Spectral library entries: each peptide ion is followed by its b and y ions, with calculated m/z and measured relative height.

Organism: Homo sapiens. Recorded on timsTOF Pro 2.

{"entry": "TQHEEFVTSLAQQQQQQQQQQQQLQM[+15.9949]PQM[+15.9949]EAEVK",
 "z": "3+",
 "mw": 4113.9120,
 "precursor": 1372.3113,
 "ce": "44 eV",
 "peakList": [[625.258, 2510, "b5"], [722.339, 6098, "y6"], [871.394, 6796, "b7"], [947.450, 2741, "y8"], [1244.581, 5097, "y20^2"], [1372.640, 9999, "y22^2"]]}

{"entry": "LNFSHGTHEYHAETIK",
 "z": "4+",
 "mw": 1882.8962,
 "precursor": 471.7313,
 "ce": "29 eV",
 "peakList": [[260.197, 2805, "y2"], [349.695, 3220, "y6^2"], [361.245, 4711, "y3"], [375.203, 2680, "b3"], [431.227, 3003, "y7^2"], [447.714, 2878, "b8^2"], [490.287, 1385, "y4"], [495.748, 5468, "y8^2"], [512.236, 2446, "b9^2"], [561.324, 4550, "y5"], [564.278, 2302, "y9^2"], [593.767, 3884, "b10^2"], [599.294, 3508, "b5"], [614.801, 3147, "y10^2"], [643.312, 9999, "y11^2"], [656.315, 2644, "b6"], [662.297, 4118, "b11^2"], [698.383, 2607, "y6"], [711.842, 5429, "y12^2"], [755.358, 3344, "y13^2"], [757.363, 1043, "b7"], [812.861, 2446, "b14^2"], [828.892, 3093, "y14^2"], [861.446, 2446, "y7"], [894.422, 1187, "b8"], [990.489, 1493, "y8"], [1127.548, 1870, "y9"], [1228.596, 2374, "y10"], [1285.617, 1600, "y11"]]}

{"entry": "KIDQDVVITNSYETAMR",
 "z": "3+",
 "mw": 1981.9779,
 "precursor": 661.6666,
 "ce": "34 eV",
 "peakList": [[377.197, 9193, "y3"], [478.244, 9999, "y4"], [600.299, 4770, "b5"], [607.287, 4426, "y5"], [607.325, 8793, "b11^2"], [699.367, 9311, "b6"], [770.350, 7758, "y6"], [798.436, 5288, "b7"], [857.382, 5688, "y7"], [911.520, 3850, "b8"], [971.425, 2126, "y8"], [1072.473, 3850, "y9"], [1185.557, 5346, "y10"]]}

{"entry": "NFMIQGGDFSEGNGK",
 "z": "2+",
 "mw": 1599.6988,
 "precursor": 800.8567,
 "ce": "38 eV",
 "peakList": [[262.119, 3564, "b2"], [318.177, 1772, "y3"], [375.199, 2995, "y4"], [393.159, 9999, "b3"], [504.241, 3208, "y5"], [506.243, 2304, "b4"], [591.273, 2481, "y6"], [634.302, 3086, "b5"], [691.323, 3403, "b6"], [738.342, 2340, "y7"], [853.369, 1437, "y8"], [863.372, 1170, "b8"], [910.390, 4575, "y9"], [967.412, 6791, "y10"], [1095.470, 2429, "y11"], [1097.472, 2375, "b10"], [1208.554, 3581, "y12"], [1339.595, 1472, "y13"]]}

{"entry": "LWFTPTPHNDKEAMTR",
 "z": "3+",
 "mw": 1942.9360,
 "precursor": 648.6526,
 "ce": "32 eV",
 "peakList": [[300.171, 7153, "b2"], [447.239, 4729, "b3"], [478.244, 4387, "y4"], [548.287, 3589, "b4"], [599.785, 8007, "y10^2"], [605.288, 6581, "b10^2"], [650.309, 4074, "y11^2"], [698.836, 6752, "y12^2"], [735.382, 2905, "y6"], [749.359, 9999, "y13^2"], [822.894, 3874, "y14^2"], [915.933, 4074, "y15^2"], [980.499, 1766, "b8"], [1094.542, 1282, "b9"], [1396.664, 1196, "y12"]]}

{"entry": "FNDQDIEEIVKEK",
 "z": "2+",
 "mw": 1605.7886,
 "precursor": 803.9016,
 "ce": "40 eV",
 "peakList": [[377.146, 9999, "b3"], [503.319, 6845, "y4"], [745.445, 9892, "y6"], [874.488, 9999, "y7"], [987.572, 3369, "y8"]]}